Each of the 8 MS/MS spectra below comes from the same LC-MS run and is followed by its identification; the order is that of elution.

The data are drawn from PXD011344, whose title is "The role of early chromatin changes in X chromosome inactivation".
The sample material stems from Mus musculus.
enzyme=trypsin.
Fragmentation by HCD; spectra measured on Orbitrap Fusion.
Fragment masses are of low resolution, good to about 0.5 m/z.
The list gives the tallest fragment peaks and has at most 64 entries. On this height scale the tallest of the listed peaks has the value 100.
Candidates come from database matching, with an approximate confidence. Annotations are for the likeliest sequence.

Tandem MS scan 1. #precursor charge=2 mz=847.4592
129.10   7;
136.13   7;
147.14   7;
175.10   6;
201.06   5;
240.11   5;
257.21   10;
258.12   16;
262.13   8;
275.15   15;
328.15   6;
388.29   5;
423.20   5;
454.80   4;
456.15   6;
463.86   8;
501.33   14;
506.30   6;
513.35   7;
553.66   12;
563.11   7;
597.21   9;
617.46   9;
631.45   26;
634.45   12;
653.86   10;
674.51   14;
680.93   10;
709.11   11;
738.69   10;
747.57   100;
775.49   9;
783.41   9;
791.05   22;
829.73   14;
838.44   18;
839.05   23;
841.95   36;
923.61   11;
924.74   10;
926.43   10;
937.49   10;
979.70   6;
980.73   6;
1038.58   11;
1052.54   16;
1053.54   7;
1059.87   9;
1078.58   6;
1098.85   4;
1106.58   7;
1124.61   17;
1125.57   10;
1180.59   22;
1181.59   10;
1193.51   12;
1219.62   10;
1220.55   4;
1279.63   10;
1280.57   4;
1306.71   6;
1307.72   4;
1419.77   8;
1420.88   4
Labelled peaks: 129.10 -> y1-H2O | 147.14 -> y1 | 201.06 -> b2 | 257.21 -> y2-H2O | 258.12 -> y2-NH3 | 275.15 -> y2 | 388.29 -> y3 | 454.80 -> b8^2 | 501.33 -> y4 | 634.45 -> y11^2 | 653.86 -> b12^2 | 747.57 -> y13^2 | 791.05 -> y14^2 | 838.44 -> p-H2O^2 | 923.61 -> y8 | 1038.58 -> y9 | 1078.58 -> b10 | 1193.51 -> b11 | 1306.71 -> b12 | 1307.72 -> b12 isotope | 1419.77 -> b13 | 1420.88 -> b13 isotope
ID: LSPETKDHAVDLIQK [very strong, 99%]
Modifications: none; Calculated mass: 1692.9046 Da; Explained intensity: 41%; Measured neutral mass: 1692.904 Da

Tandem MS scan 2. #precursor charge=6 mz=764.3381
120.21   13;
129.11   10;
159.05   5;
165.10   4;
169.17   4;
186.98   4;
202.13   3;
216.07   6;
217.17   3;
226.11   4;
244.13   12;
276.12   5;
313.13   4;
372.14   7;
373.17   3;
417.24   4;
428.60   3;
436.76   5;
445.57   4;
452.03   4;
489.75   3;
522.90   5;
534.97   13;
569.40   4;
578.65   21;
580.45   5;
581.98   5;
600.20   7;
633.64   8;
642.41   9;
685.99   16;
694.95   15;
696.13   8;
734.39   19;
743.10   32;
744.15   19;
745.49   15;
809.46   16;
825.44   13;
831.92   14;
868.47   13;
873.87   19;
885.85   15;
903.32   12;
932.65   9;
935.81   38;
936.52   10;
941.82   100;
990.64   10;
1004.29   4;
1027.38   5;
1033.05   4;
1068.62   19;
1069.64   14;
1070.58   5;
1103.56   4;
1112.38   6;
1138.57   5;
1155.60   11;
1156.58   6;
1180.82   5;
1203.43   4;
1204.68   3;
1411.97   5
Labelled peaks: 120.21 -> imm(F) | 129.11 -> y1-H2O | 159.05 -> a2 | 169.17 -> b2-H2O | 186.98 -> b2 | 226.11 -> y2-H2O | 244.13 -> y2 | 372.14 -> y3 | 436.76 -> y7^2 | 534.97 -> y9^2 | 578.65 -> y10^2 | 600.20 -> b5 | 642.41 -> y11^2 | 685.99 -> y12^2 or b12-H2O^2 | 694.95 -> b12^2 | 743.10 -> y13^2 | 745.49 -> b13^2 | 809.46 -> b14^2 | 903.32 -> b24^3 | 935.81 -> b25-H2O^3 or b25-NH3^3 | 941.82 -> b25^3 | 990.64 -> b26^3 | 1068.62 -> y9 | 1069.64 -> y9 isotope | 1155.60 -> y10 | 1156.58 -> y10 isotope
ID: GEFEHSETREGETQSGTFEHESQSDFQNSQSPVQEQDKPK [very strong, 99%]
Modifications: none; Calculated mass: 4579.9872 Da; Explained intensity: 61%; Measured neutral mass: 4579.985 Da

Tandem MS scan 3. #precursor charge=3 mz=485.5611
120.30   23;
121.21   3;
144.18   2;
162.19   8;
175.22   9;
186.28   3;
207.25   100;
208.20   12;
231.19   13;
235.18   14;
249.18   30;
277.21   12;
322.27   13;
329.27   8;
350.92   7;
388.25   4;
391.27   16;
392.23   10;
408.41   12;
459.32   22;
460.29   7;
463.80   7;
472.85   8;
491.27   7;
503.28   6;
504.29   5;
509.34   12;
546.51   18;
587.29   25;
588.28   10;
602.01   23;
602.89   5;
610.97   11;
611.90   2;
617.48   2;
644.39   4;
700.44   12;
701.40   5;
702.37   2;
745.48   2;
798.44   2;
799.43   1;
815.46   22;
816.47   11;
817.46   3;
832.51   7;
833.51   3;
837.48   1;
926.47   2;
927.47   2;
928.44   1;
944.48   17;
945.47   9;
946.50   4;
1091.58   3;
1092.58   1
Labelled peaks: 120.30 -> imm(F) | 175.22 -> y1 | 207.25 -> a2 | 235.18 -> b2 | 322.27 -> y2 | 350.92 -> y5^2 | 408.41 -> y6^2 | 459.32 -> y3 | 460.29 -> y3 isotope | 463.80 -> y7-H2O^2 | 472.85 -> y7^2 | 546.51 -> y8^2 | 587.29 -> y4 | 588.28 -> y4 isotope | 602.01 -> y9-H2O^2 | 610.97 -> y9^2 | 700.44 -> y5 | 701.40 -> y5 isotope | 798.44 -> y6-NH3 | 799.43 -> y6-NH3 isotope | 815.46 -> y6 | 816.47 -> y6 isotope | 926.47 -> y7-H2O | 927.47 -> y7-NH3 | 928.44 -> y7-NH3 isotope | 944.48 -> y7 | 945.47 -> y7 isotope | 1091.58 -> y8 | 1092.58 -> y8 isotope
ID: SFEFEDIQHFR [very strong, 99%]
Modifications: none; Calculated mass: 1453.6626 Da; Explained intensity: 68%; Measured neutral mass: 1453.661 Da

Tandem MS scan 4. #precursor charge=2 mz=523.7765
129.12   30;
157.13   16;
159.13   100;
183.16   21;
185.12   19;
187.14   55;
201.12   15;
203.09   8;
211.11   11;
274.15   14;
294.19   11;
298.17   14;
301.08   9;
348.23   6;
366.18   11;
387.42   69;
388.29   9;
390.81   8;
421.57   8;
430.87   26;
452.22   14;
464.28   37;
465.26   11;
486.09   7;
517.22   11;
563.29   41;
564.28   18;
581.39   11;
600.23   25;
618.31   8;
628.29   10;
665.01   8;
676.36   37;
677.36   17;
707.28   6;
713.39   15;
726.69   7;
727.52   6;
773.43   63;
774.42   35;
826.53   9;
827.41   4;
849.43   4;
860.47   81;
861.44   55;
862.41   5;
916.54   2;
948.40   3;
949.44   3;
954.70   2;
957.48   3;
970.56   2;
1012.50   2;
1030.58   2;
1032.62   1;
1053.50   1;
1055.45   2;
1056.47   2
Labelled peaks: 157.13 -> y1-H2O | 187.14 -> b2 | 274.15 -> b3 | 387.42 -> y6^2 | 430.87 -> y7^2 | 464.28 -> y3 | 465.26 -> y3 isotope | 563.29 -> y4 | 564.28 -> y4 isotope | 676.36 -> y5 | 677.36 -> y5 isotope | 773.43 -> y6 | 774.42 -> y6 isotope | 860.47 -> y7 | 861.44 -> y7 isotope
ID: SVSPLVWCR [very strong, 99%]
Modifications: none; Calculated mass: 1045.5379 Da; Explained intensity: 55%; Measured neutral mass: 1045.538 Da

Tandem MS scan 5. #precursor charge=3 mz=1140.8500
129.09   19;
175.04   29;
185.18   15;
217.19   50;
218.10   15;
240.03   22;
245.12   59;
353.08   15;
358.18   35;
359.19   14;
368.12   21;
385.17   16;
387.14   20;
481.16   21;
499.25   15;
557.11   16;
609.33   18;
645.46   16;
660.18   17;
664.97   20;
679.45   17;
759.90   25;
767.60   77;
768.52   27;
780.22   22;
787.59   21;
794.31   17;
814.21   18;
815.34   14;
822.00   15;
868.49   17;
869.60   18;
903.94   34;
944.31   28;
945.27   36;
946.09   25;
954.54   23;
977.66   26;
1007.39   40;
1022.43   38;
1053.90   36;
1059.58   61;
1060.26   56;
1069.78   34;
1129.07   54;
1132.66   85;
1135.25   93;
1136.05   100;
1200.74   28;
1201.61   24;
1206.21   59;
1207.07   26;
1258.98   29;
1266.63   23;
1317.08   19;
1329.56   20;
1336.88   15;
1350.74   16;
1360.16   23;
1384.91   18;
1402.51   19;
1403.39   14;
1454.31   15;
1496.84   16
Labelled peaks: 175.04 -> y1 | 217.19 -> a2 | 245.12 -> b2 | 358.18 -> b3 | 387.14 -> y3 | 499.25 -> y4-NH3 or b5-NH3 | 660.18 -> y6 | 664.97 -> y12^2 | 787.59 -> y15^2 | 822.00 -> y16-H2O^2 | 1007.39 -> y9 | 1059.58 -> y30^3 | 1069.78 -> y20^2 | 1200.74 -> y22^2 | 1402.51 -> y26^2 | 1496.84 -> y28^2
ID: MLLASTSSDDFDRASYSGTSPSHSFISGEPDR [strong, 90%]
Modifications: none; Calculated mass: 3419.5212 Da; Explained intensity: 25%; Measured neutral mass: 3419.528 Da

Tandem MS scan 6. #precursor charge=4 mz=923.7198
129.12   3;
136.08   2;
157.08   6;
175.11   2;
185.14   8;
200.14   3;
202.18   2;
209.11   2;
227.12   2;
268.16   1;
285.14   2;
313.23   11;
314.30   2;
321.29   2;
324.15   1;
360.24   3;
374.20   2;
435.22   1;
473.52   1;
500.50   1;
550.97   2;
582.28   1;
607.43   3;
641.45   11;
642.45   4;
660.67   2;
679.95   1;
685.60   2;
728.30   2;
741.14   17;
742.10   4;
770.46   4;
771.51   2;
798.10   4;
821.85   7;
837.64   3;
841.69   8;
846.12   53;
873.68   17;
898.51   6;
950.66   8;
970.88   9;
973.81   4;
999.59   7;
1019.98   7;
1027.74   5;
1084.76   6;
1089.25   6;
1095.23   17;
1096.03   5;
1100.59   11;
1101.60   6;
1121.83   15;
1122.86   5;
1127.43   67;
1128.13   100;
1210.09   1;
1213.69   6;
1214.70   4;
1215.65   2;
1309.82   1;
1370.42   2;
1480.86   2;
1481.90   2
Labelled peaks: 136.08 -> imm(Y) | 175.11 -> y1 | 185.14 -> b2 | 313.23 -> b3 | 360.24 -> y3 | 550.97 -> y10^2 | 607.43 -> y11^2 | 641.45 -> y6 | 642.45 -> y6 isotope | 741.14 -> y14^2 | 770.46 -> y7 | 771.51 -> y7 isotope | 798.10 -> y15^2 | 898.51 -> y8 | 970.88 -> y26^3 | 973.81 -> y18^2 | 999.59 -> y9 | 1095.23 -> y29^3 | 1100.59 -> y10 | 1101.60 -> y10 isotope | 1127.43 -> y30^3 | 1213.69 -> y11 | 1214.70 -> y11 isotope | 1480.86 -> y14 | 1481.90 -> y14 isotope
ID: LAQPPEFYEEAKLDDTSYNPGLLTTQEPAIGKR [very strong, 99%]
Modifications: none; Calculated mass: 3690.8417 Da; Explained intensity: 42%; Measured neutral mass: 3690.850 Da

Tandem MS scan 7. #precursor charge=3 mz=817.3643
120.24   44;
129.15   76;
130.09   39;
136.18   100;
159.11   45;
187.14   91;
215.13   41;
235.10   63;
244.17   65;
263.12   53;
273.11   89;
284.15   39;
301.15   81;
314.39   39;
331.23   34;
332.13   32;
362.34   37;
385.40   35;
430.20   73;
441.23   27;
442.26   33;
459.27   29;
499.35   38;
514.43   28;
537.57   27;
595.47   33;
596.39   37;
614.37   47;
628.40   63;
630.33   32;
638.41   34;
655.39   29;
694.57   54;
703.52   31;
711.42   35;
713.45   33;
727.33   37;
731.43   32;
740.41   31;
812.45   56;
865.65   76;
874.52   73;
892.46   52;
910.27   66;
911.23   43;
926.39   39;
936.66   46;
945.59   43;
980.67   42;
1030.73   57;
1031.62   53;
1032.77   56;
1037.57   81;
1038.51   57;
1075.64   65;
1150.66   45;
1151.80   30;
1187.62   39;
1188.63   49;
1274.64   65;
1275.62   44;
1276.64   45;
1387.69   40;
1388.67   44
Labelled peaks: 120.24 -> imm(F) | 129.15 -> y1-H2O | 136.18 -> imm(Y) | 159.11 -> imm(W) | 273.11 -> a2 | 301.15 -> b2 | 362.34 -> y3 | 430.20 -> b3 | 441.23 -> y11-H2O^3 or y11-NH3^3 | 499.35 -> y4 | 614.37 -> y5 | 727.33 -> y6 | 874.52 -> y7 | 910.27 -> y15^2 | 945.59 -> y16^2 | 1037.57 -> y8 | 1038.51 -> y8 isotope | 1075.64 -> y18^2 | 1150.66 -> y9 | 1151.80 -> y9 isotope
ID: NWEMAYTDTGMIYFIDHNTK [very strong, 99%]
Modifications: none; Calculated mass: 2449.0719 Da; Explained intensity: 37%; Measured neutral mass: 2449.071 Da

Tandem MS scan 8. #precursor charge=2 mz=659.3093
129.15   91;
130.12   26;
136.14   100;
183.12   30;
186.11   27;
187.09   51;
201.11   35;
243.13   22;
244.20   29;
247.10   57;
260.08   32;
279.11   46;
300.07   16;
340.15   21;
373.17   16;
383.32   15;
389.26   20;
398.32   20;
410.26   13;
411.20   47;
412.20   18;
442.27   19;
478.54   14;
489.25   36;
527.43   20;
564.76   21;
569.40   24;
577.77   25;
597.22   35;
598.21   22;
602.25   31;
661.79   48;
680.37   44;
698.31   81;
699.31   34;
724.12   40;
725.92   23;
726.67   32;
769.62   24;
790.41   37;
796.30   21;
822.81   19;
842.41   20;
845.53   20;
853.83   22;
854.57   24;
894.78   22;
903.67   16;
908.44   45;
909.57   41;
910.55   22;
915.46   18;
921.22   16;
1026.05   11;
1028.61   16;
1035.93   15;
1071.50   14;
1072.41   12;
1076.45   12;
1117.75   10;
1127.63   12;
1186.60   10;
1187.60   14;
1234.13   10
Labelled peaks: 136.14 -> imm(Y) | 247.10 -> y2 | 340.15 -> b3 | 398.32 -> b7^2 | 410.26 -> y3 | 411.20 -> b4 | 412.20 -> b4 isotope | 597.22 -> b5 | 698.31 -> b6 | 699.31 -> b6 isotope | 908.44 -> b8 | 1071.50 -> b9 | 1072.41 -> b9 isotope | 1186.60 -> b10
ID: DSHAWTPLYDL [very strong, 99%]
Modifications: none; Calculated mass: 1316.6037 Da; Explained intensity: 28%; Measured neutral mass: 1316.604 Da